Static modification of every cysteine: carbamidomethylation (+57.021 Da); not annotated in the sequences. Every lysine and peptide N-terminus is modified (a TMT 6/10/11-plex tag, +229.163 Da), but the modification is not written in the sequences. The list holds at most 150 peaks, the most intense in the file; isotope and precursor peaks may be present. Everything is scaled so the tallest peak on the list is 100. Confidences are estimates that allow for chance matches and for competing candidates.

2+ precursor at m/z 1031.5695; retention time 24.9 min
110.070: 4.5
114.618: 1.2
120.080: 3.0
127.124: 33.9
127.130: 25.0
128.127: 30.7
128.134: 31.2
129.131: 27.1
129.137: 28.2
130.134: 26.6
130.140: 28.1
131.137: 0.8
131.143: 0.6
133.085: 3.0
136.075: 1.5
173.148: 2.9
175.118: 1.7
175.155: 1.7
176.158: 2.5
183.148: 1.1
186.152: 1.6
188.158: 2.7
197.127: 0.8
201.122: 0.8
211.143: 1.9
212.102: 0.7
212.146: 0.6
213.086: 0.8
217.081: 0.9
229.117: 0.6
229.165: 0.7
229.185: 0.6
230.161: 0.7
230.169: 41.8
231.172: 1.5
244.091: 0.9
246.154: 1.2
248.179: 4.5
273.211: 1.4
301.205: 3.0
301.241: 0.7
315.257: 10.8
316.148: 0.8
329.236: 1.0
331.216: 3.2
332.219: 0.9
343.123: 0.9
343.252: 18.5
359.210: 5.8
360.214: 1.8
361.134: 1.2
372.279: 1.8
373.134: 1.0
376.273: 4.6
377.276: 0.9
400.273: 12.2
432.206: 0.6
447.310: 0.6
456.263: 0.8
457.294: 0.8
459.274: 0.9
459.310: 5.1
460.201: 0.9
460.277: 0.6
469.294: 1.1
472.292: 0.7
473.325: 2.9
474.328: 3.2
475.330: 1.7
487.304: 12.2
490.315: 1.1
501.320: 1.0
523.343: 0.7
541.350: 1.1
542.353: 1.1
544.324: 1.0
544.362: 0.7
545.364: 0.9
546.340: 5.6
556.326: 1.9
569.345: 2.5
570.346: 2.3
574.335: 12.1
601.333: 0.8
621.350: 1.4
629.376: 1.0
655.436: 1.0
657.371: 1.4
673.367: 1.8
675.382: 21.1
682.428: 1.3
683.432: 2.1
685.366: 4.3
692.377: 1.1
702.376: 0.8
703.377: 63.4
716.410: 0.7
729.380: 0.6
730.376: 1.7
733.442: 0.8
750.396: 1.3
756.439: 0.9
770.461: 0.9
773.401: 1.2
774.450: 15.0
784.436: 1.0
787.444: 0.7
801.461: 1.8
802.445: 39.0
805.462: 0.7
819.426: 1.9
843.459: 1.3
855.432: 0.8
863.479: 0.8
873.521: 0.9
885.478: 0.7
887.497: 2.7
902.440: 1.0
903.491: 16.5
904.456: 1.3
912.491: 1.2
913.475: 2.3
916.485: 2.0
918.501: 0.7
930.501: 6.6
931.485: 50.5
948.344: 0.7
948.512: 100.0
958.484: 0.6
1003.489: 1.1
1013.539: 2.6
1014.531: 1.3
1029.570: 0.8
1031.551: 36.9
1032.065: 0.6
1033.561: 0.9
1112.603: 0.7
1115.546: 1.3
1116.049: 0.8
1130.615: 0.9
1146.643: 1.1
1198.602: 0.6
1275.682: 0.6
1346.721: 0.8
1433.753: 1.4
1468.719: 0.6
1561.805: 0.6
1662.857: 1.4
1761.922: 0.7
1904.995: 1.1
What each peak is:
- 175.118: y1 +R
- 246.154: y2 +A
- 819.426: y7
- 1033.561: y9 +TI
- 1146.643: y10 +I
- 1275.682: y11 +E
- 1346.721: y12 +A
- 1433.753: y13 +S
- 1561.805: y14 +Q
- 1662.857: y15 +T
- 1761.922: y16 +V
- 301.205: b1 +A
- 400.273: b2 +V
- 501.320: b3 +T
- 629.376: b4 +Q
- 716.410: b5 +S
- 787.444: b6 +A
- 916.485: b7 +E
- 1029.570: b8 +I
- 1130.615: b9 +T
- 1112.603: b9-18
- 273.211: a1
- 372.279: a2
- 473.325: a3
- 120.080: Imm-F
- 230.169: tag ion
- 127.124: reporter ion
- 127.130: reporter ion
- 128.127: reporter ion
- 128.134: reporter ion
- 129.131: reporter ion
- 129.137: reporter ion
- 130.134: reporter ion
- 130.140: reporter ion
- 131.137: reporter ion
- 131.143: reporter ion
- 231.172: tag ion iso1
First choice: AVTQSAEITIPVTFEAR
ID confidence: good
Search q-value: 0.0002
Neutral mass: 2061.124 Da
Order not fixed by the main ion series: P11-E15

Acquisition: Proteins were subjected to digestion with trypsin. Fragmentation type: HCD.